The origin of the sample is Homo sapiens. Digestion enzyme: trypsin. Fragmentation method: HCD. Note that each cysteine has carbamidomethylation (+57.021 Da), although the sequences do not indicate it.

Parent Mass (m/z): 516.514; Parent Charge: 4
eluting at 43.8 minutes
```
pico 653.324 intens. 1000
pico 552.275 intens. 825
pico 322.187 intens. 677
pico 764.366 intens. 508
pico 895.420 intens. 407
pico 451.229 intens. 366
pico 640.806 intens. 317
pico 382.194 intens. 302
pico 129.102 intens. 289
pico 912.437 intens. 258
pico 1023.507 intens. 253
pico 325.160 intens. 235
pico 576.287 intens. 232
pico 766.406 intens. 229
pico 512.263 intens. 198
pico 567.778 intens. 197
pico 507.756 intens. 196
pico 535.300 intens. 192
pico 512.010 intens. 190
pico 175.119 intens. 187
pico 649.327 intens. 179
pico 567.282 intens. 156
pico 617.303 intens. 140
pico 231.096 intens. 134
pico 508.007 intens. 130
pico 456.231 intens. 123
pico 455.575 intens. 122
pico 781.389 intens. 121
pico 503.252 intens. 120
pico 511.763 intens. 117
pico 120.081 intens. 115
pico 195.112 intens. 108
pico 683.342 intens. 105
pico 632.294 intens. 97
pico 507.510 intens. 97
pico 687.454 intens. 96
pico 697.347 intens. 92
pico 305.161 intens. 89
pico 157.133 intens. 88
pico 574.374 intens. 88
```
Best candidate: QGRPLNDMKQELTTEFR
How sure: firm, 99%
Formula: C87H143N27O29S | Protein's organism: Homo sapiens | Precursor neutral mass: 2062.027 Da | Order not fixed by the main ion series: Q1-D7, Q10-E11
Identified fragments:
120.08,imm(F)
175.12,y1
231.10,int TE
305.16,y2-NH3
322.19,y2
325.16,b3-NH3
382.19,b7-H2O²⁺
451.23,y3
503.25,y8-H2O²⁺
511.76,b9-H2O²⁺
512.01,precursor-H2O⁴⁺
512.26,y8²⁺
535.30,b5-NH3
552.28,y4
576.29,b10-NH3²⁺
640.81,b11-NH3²⁺
649.33,b11²⁺
653.32,y5
697.35,b12-NH3²⁺
764.37,b7-NH3
766.41,y6
781.39,b7
895.42,b8-NH3
912.44,b8
1023.51,y8